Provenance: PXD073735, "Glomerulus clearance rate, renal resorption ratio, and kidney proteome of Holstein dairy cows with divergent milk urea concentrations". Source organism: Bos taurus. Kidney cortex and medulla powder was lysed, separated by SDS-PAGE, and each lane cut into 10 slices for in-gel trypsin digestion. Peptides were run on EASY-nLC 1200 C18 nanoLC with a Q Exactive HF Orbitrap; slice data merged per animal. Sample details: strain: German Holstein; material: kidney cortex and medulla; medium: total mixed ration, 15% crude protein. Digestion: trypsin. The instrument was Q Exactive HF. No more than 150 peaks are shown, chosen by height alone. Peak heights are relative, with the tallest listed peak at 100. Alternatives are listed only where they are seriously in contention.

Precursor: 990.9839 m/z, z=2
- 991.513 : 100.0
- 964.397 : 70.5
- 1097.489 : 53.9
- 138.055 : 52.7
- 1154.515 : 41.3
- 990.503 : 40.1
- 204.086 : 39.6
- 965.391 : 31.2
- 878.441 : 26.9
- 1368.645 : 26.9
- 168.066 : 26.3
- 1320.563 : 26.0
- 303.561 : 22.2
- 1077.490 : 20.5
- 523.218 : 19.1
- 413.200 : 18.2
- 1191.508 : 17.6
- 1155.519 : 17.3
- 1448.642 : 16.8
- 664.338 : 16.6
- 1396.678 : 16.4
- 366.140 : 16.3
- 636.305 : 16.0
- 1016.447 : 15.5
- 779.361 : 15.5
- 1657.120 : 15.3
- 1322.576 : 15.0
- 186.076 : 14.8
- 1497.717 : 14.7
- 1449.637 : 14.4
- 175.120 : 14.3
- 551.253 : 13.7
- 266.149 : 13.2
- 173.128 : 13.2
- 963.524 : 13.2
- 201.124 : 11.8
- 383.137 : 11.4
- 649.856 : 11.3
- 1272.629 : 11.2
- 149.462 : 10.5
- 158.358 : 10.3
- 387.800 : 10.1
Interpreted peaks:
y4	523.218
y5 +I	636.305
y9	1097.489
y10 +G	1154.515
y12 +TL	1368.645
y13 +E	1497.717
b2 +SL	201.124
a2	173.128
int. PSVE	413.200
y10 isotope	1155.519
ID: SLPSVETLGC[Propionamide]TSVIC[Propionamide]SDK (90%)
PTMs: propionamide on C10 and propionamide on C15 | Explained intensity: 24% | Cleavages seen: 7 of 17 | Observed mass: 1979.953 Da | Residues the ladder does not order: S1-L2, P3-V5, T7-L8, C10-V13, C15-K18